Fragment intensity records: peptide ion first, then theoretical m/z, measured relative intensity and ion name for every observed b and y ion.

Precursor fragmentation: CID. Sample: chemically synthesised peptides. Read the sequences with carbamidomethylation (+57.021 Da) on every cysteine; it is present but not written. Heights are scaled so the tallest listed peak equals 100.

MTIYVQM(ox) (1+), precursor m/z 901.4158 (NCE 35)
294.112[59] = y2
346.180[5] = b3
393.180[56] = y3
509.243[18] = b4
556.244[99] = y4
608.311[58] = b5
669.328[64] = y5
736.370[100] = b6
770.375[13] = y6

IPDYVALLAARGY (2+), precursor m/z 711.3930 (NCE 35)
211.144[3] = b2
239.103[3] = y2
326.171[5] = b3
382.227[2] = y7++
395.204[21] = y3
466.241[37] = y4
467.279[12] = y9++
489.234[7] = b4
537.278[67] = y5
588.303[23] = b5
592.345[100] = b11++
606.325[2] = y11++
620.856[30] = b12++
650.362[55] = y6
654.851[57] = y12++
659.340[33] = b6
763.446[39] = y7
772.424[38] = b7
834.483[74] = y8
885.508[24] = b8
933.552[30] = y9
956.545[15] = b9
1027.582[6] = b10
1096.615[11] = y10
1183.683[6] = b11
1211.642[15] = y11
1240.705[2] = b12
1308.695[7] = y12

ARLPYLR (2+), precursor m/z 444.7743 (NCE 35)
175.119[45] = y1
219.645[2] = b4++
228.146[45] = b2
274.663[7] = y4++
288.203[8] = y2
301.176[7] = b5++
331.205[8] = y5++
341.230[17] = b3
357.719[5] = b6++
409.256[10] = y6++
438.282[8] = b4
451.266[7] = y3
548.319[100] = y4
601.346[47] = b5
661.403[83] = y5
714.430[75] = b6